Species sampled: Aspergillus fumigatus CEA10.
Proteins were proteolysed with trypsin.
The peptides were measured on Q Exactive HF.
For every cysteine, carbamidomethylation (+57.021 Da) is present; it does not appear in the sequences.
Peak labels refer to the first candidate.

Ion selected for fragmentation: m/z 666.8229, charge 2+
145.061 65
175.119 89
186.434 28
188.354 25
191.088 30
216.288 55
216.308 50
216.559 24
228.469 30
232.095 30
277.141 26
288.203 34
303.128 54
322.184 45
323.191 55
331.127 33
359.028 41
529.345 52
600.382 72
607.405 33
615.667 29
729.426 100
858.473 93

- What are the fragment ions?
  b2: 145.061
y1: 175.119
b3: 232.095
y2: 288.203
int(SNE): 331.127
y4: 529.345
y5: 600.382
y6: 729.426
y7: 858.473

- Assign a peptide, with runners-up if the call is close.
  SGSNEEEAQLLR, probability 0.99